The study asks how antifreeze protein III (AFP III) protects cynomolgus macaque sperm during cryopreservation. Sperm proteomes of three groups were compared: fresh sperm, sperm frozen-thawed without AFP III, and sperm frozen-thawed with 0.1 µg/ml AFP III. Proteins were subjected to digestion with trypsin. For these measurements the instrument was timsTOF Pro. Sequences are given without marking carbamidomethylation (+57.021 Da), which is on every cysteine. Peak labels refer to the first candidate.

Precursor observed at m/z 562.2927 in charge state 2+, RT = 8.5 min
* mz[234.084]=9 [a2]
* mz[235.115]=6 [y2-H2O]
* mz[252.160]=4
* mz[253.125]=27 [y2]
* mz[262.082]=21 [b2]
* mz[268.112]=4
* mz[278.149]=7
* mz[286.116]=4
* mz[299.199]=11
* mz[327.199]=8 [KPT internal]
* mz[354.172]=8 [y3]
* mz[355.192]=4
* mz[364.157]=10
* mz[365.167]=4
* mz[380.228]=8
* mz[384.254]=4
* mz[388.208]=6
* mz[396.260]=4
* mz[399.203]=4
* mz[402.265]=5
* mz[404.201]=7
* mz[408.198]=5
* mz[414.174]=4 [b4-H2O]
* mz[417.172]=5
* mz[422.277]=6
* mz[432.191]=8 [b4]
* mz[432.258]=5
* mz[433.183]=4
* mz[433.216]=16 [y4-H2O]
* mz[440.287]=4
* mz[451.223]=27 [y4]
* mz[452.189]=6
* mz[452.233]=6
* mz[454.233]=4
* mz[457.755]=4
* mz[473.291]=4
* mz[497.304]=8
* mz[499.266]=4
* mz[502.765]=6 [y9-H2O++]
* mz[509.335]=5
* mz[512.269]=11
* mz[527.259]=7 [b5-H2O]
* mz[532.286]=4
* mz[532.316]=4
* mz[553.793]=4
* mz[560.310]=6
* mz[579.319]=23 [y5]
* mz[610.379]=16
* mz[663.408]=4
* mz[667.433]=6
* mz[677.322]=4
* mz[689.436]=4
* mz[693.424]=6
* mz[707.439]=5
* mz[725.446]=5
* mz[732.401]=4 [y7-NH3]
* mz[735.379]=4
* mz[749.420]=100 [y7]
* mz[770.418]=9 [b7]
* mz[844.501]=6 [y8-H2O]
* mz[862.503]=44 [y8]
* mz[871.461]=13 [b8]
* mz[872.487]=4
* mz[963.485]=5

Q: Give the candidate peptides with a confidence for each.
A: TCIGLKPTPH - 99%

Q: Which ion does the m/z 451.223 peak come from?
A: The ion at m/z 451.223 is y4, corresponding to the last 4 residues (PTPH), charge 1+.

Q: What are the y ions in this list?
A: y2, y3, y4, y5, y7 and y8.